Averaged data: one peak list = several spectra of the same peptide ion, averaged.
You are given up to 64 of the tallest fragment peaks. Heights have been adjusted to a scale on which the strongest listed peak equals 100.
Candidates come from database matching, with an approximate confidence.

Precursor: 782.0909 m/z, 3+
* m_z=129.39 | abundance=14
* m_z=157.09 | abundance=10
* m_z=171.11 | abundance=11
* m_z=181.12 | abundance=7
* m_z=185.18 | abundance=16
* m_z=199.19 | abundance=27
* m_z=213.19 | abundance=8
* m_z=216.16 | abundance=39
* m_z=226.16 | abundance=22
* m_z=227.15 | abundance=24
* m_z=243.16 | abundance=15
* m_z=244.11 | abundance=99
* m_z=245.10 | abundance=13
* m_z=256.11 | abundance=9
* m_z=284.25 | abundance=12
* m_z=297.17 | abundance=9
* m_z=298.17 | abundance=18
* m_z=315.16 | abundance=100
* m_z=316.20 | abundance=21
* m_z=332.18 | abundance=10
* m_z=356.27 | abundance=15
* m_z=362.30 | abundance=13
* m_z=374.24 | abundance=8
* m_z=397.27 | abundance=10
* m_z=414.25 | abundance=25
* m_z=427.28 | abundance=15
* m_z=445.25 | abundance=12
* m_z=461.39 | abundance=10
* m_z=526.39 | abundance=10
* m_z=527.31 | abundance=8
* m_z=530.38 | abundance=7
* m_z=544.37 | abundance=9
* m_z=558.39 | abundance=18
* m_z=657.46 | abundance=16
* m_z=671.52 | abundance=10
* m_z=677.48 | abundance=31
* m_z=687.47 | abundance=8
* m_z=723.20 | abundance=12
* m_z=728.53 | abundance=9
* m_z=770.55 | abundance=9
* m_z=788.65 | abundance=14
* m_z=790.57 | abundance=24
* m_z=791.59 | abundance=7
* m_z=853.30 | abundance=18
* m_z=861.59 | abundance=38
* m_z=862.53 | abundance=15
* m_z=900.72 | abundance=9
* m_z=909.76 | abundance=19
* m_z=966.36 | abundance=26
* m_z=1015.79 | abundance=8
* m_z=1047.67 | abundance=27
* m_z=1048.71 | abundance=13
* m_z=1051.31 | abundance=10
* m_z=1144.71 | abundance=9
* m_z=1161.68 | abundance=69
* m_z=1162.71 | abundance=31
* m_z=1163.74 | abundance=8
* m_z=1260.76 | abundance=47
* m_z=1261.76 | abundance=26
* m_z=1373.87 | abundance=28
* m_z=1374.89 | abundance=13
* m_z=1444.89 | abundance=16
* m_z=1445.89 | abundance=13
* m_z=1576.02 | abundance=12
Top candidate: NEAVLLEMALVNWAISEVSKK, 99%
Chemical formula: C105H174N26O32S; Share of listed intensity explained: 75%; Backbone bonds with an ion: 16 of 20; Order not fixed by the main ion series: N1-E2, S16-E17, S19-K21
Fragment ions:
* m_z=129.39 | abundance=14 | ion=none
* m_z=157.09 | abundance=10 | ion=none
* m_z=171.11 | abundance=11 | ion=none
* m_z=181.12 | abundance=7 | ion=none
* m_z=185.18 | abundance=16 | ion=none
* m_z=199.19 | abundance=27 | ion=none
* m_z=213.19 | abundance=8 | ion=none
* m_z=216.16 | abundance=39 | ion=a2
* m_z=226.16 | abundance=22 | ion=b2-H2O
* m_z=227.15 | abundance=24 | ion=b2-NH3
* m_z=243.16 | abundance=15 | ion=none
* m_z=244.11 | abundance=99 | ion=b2
* m_z=245.10 | abundance=13 | ion=none
* m_z=256.11 | abundance=9 | ion=none
* m_z=284.25 | abundance=12 | ion=none
* m_z=297.17 | abundance=9 | ion=b3-H2O
* m_z=298.17 | abundance=18 | ion=b3-NH3
* m_z=315.16 | abundance=100 | ion=b3
* m_z=316.20 | abundance=21 | ion=none
* m_z=332.18 | abundance=10 | ion=none
* m_z=356.27 | abundance=15 | ion=none
* m_z=362.30 | abundance=13 | ion=y3
* m_z=374.24 | abundance=8 | ion=none
* m_z=397.27 | abundance=10 | ion=b4-NH3
* m_z=414.25 | abundance=25 | ion=b4
* m_z=427.28 | abundance=15 | ion=none
* m_z=445.25 | abundance=12 | ion=none
* m_z=461.39 | abundance=10 | ion=y4
* m_z=526.39 | abundance=10 | ion=y14(3+)
* m_z=527.31 | abundance=8 | ion=b5
* m_z=530.38 | abundance=7 | ion=none
* m_z=544.37 | abundance=9 | ion=none
* m_z=558.39 | abundance=18 | ion=none
* m_z=657.46 | abundance=16 | ion=none
* m_z=671.52 | abundance=10 | ion=none
* m_z=677.48 | abundance=31 | ion=y6
* m_z=687.47 | abundance=8 | ion=y12(2+)
* m_z=723.20 | abundance=12 | ion=y13(2+)
* m_z=728.53 | abundance=9 | ion=none
* m_z=770.55 | abundance=9 | ion=none
* m_z=788.65 | abundance=14 | ion=y14(2+)
* m_z=790.57 | abundance=24 | ion=y7
* m_z=791.59 | abundance=7 | ion=y7+i
* m_z=853.30 | abundance=18 | ion=y15(2+)
* m_z=861.59 | abundance=38 | ion=y8
* m_z=862.53 | abundance=15 | ion=y8+i
* m_z=900.72 | abundance=9 | ion=y16-H2O(2+)
* m_z=909.76 | abundance=19 | ion=y16(2+)
* m_z=966.36 | abundance=26 | ion=y17(2+)
* m_z=1015.79 | abundance=8 | ion=y18(2+)
* m_z=1047.67 | abundance=27 | ion=y9
* m_z=1048.71 | abundance=13 | ion=y9+i
* m_z=1051.31 | abundance=10 | ion=y19(2+)
* m_z=1144.71 | abundance=9 | ion=y10-NH3
* m_z=1161.68 | abundance=69 | ion=y10
* m_z=1162.71 | abundance=31 | ion=y10+i
* m_z=1163.74 | abundance=8 | ion=none
* m_z=1260.76 | abundance=47 | ion=y11
* m_z=1261.76 | abundance=26 | ion=y11+i
* m_z=1373.87 | abundance=28 | ion=y12
* m_z=1374.89 | abundance=13 | ion=y12+i
* m_z=1444.89 | abundance=16 | ion=y13
* m_z=1445.89 | abundance=13 | ion=y13+i
* m_z=1576.02 | abundance=12 | ion=y14

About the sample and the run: Taxon: Zea mays. These are HCD spectra. The fragment scans are low resolution (about ±0.5 m/z).